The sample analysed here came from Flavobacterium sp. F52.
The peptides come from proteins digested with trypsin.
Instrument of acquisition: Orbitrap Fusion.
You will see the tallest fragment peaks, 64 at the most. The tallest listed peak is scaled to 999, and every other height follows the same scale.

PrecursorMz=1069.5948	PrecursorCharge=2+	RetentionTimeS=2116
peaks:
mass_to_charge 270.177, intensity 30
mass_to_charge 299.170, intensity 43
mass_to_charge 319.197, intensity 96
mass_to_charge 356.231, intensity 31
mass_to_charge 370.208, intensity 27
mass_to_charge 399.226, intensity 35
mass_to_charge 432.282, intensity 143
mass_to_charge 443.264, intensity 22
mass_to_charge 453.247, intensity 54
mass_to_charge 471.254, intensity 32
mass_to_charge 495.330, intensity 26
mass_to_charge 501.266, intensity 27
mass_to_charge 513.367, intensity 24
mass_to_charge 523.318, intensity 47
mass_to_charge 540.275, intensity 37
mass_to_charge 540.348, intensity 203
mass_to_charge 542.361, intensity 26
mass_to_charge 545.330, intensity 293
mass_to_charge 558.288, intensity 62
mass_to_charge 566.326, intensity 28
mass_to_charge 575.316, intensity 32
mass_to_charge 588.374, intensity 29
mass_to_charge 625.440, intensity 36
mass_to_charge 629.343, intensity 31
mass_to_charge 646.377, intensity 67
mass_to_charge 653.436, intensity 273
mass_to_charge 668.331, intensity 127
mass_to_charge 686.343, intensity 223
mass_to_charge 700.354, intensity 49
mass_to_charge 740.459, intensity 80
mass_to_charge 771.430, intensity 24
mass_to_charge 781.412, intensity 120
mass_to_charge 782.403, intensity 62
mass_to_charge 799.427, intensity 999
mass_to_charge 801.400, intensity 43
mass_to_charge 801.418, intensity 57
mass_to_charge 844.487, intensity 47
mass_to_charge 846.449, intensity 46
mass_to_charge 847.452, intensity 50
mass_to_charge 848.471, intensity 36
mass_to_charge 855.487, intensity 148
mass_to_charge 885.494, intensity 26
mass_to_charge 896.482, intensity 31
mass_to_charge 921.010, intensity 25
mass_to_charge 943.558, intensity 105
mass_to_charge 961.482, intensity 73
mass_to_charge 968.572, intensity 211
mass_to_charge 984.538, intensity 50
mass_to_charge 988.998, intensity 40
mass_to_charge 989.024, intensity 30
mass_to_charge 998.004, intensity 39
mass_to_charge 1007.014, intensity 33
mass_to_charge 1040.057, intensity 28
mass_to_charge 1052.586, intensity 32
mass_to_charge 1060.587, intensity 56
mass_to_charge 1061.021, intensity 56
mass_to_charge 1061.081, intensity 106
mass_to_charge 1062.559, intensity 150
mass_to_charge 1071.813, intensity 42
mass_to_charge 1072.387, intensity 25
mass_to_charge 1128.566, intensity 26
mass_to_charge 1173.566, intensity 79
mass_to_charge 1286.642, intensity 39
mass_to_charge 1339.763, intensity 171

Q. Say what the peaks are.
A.
y(3) 319.197
y(6) 588.374
y(8) 844.487
y(9) 943.558
y(13) 1339.763
y(19) 2+ 984.538
b(3) 299.170
b(4) 370.208
b(5) 471.254
b(6) 558.288
b(7) 686.343
b(8) 799.427
b(9) 896.482
b(5)-H2O 453.247
b(6)-H2O 540.275
b(7)-H2O 668.331
b(8)-H2O 781.412
b(8)-NH3 782.403
a(5) 443.264
a(8) 771.430
prec-H2O 2+ 1060.587
prec-NH3 2+ 1061.081
internal AEVV 399.226

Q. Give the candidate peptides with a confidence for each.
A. {"VAQATSQLPAEVVQQGIVTAK": 0.98}

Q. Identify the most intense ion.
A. That peak, m/z 799.427, is b(8): the first 8 residues (VAQATSQL), charge 1+.

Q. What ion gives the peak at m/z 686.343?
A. m/z 686.343 is assigned as b(7), that is, the first 7 residues (VAQATSQ), charge 1+.

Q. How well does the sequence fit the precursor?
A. Referenced to the computed m/z of 1069.5944, the error is +0.4 ppm.